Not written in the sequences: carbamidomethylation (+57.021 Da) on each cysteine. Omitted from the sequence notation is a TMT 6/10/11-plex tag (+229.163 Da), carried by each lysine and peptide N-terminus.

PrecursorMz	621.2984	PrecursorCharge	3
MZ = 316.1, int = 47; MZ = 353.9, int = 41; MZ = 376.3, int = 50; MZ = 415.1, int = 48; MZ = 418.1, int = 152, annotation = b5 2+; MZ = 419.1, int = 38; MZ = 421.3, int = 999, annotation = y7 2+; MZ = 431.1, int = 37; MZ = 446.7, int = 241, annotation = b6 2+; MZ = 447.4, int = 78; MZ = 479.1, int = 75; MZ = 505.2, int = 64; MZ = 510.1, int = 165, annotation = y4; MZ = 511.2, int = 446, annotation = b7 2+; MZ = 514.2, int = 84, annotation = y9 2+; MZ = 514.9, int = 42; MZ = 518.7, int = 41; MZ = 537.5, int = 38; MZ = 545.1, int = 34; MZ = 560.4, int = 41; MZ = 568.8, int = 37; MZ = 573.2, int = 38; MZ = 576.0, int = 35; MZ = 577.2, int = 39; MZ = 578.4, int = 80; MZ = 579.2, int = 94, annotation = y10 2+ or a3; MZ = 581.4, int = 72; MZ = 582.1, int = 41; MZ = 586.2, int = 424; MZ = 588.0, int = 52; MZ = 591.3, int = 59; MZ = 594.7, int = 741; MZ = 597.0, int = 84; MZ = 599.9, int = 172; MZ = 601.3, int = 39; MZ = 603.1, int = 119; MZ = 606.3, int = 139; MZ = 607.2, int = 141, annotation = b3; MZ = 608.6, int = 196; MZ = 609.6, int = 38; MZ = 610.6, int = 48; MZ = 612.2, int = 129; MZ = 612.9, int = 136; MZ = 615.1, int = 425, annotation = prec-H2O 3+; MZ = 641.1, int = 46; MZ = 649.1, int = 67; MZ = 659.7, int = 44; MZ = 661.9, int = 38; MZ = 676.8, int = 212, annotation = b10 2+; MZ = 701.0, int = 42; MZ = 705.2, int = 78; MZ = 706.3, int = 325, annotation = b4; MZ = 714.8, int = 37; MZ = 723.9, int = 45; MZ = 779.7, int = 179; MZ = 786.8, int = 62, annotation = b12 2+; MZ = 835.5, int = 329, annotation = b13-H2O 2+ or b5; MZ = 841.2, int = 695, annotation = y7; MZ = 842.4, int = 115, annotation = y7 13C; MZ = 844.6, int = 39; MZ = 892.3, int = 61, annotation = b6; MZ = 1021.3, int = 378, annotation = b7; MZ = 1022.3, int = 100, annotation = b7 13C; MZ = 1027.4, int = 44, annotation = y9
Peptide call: DYVVEGEPYAGYDR
ID confidence: very high, 99%
Competing matches: none in contention
Mods: only the fixed ones
Elemental formula: C81[13C]4H121N18[15N]O28
Calculated monoisotopic mass: 1860.8733 Da
Precursor mass error: +0.0 ppm
Bond coverage: 7 of 13
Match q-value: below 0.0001
Source protein: Glycosaminoglycan xylosylkinase (Fam20b, Q8VCS3)
Species: Mus musculus

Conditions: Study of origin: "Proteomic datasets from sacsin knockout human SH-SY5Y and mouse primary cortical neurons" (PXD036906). Sample species: Mus musculus. The proteins were cleaved with trypsin. The spectra were recorded with CID fragmentation. Fragment tolerance: 0.5 m/z.